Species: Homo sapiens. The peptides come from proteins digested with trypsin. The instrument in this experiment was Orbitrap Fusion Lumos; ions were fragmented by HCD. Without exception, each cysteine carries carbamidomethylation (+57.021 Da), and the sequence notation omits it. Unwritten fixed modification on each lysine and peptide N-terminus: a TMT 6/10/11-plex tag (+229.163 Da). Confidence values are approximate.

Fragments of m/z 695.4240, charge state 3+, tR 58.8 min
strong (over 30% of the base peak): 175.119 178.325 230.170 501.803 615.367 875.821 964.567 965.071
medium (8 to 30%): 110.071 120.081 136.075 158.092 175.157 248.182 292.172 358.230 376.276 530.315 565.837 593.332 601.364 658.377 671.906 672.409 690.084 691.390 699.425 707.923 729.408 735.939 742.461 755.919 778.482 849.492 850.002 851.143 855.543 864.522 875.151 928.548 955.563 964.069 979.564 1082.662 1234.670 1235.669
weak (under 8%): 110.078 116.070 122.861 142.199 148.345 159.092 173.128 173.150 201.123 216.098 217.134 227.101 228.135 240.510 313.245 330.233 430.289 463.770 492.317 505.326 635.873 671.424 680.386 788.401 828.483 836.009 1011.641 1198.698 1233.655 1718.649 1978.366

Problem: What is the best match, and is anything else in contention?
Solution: QATKDAGVIAGLNVLR
Match confidence: 0.99
Also possible: none in contention

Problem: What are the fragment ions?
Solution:
y1-NH3 158.092
y1 175.119
internal AGV 228.135
whole tag 230.170
a1 330.233
b1 358.230
b5++ 501.803
b3 530.315
b7++ 565.837
b8++ 615.367
y6 671.424
b9++ 671.906
b9++ isotope 672.409
b11++ 735.939
y7 742.461
b13++ 849.492
y8 855.543
b15++ 955.563
y10 1011.641
y11 1082.662

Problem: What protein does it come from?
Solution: Heat shock 70 kDa protein 1-like (HSPA1L, P34931), residues 158 to 173 (not unique: other genes encoding it, 1).

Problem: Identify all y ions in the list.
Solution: y1, y6, y7, y8, y10 and y11.

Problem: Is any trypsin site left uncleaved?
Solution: The enzyme failed to cut after K4, giving a count of 1.

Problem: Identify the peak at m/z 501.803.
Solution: Peak m/z 501.803 -> b5++: the first 5 residues (QATKD), charge 2+.